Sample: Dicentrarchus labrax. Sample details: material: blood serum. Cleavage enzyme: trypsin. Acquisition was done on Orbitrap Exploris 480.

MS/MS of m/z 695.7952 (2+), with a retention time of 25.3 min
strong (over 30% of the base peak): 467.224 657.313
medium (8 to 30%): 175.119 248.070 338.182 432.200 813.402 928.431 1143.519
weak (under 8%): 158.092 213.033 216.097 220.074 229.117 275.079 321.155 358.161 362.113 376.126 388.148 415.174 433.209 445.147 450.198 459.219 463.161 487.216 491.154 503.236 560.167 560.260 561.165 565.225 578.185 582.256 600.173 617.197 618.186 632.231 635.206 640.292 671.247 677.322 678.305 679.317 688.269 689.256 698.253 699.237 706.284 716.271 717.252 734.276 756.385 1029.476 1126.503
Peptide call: SC[+57.0215]NTDGVPGAPC[+57.0215]R
ID confidence: secure, 99%
Not ruled out: none in contention
PTMs: carbamidomethylation on C2 and carbamidomethylation on C12; Error: -0.5 ppm; Cleavages seen: 10 of 12; Organism: Dicentrarchus labrax; Neutral mass: 1389.576 Da; Stretches of unproven order: S1-C2, P11-C12
Peak annotations: 158.092 -> y1-NH3 | 175.119 -> y1 | 216.097 -> int(NT) | 220.074 -> a2 | 248.070 -> b2 | 275.079 -> int(C[+57.0215]N) | 362.113 -> b3 | 376.126 -> int(C[+57.0215]NT) | 388.148 -> int(NTDG) | 415.174 -> y3-NH3 | 432.200 -> y3 | 445.147 -> b4-H2O | 463.161 -> b4 | 491.154 -> int(C[+57.0215]NTD) | 503.236 -> y4 | 560.260 -> y5 | 561.165 -> b5-NH3 | 578.185 -> b5 | 617.197 -> b6-H2O | 618.186 -> b6-NH3 | 635.206 -> b6 | 640.292 -> y6-NH3 | 657.313 -> y6 | 706.284 -> a7 | 716.271 -> b7-H2O | 717.252 -> b7-NH3 | 734.276 -> b7 | 756.385 -> y7 | 813.402 -> y8 | 928.431 -> y9 | 1029.476 -> y10 | 1126.503 -> y11-NH3 | 1143.519 -> y11